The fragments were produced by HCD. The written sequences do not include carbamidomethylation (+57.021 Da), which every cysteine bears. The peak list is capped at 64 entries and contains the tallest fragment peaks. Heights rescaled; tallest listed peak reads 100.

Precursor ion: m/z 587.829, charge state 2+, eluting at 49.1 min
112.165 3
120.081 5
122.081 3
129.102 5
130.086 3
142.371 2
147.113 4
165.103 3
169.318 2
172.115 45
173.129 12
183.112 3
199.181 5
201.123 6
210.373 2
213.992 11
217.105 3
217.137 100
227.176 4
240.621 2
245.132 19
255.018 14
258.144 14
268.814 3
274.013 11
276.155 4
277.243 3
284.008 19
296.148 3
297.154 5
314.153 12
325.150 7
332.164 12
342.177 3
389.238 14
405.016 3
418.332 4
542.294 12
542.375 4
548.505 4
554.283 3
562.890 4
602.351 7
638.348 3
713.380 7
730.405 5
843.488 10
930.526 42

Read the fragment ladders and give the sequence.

The precursor ion at m/z 587.829 carries charge 2+, so its neutral mass is 1173.643 Da.

y ions: C-terminus first, starting mass water plus a proton (19.018):
y1 147.113: +128.095 = K
y2 276.155: +129.042 = maybe E
y3 389.238: +113.083 = L/I
y5 602.351: +213.113 = a gap that could be G + R, or N + V
y6 730.405: +128.054 = Q
y7 843.488: +113.083 = L/I
y8 930.526: +87.038 = S
What remains between the final y ion and the whole peptide (MH+)? 244.12 = a gap that could be F + P, or L/I + M

Starting from a proton (1.007), the b series reads from the N-terminus:
b2 245.132: +244.125 = a gap that could be F + P, or L/I + M
b3 332.164: +87.032 = S

These singly charged ions give only part of the sequence: {244.125}SLQ{213.113}L{129.042}K. L stands for leucine or isoleucine, which have the same mass.

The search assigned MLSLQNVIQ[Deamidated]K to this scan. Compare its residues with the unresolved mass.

ML accounts for the 244.125 gap (calc. 244.125).
NV accounts for the 213.113 gap (calc. 213.111).
Q[Deamidated] accounts for the 129.042 gap (calc. 129.043).
Whole peptide: calculated 1173.643 Da, measured 1173.643.

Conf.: firm, 99%
Fragment annotation: 147.113 = y1; 276.155 = y2; 389.238 = y3; 602.351 = y5; 730.405 = y6; 843.488 = y7; 930.526 = y8; 245.132 = b2; 332.164 = b3; 129.102 = y1-H2O; 130.086 = y1-NH3; 258.144 = y2-H2O; 713.380 = y6-NH3; 314.153 = b3-H2O; 217.137 = a2; 173.129 = int. LS-CO; 183.112 = int. LS-H2O; 201.123 = int. LS; 342.177 = int. QNV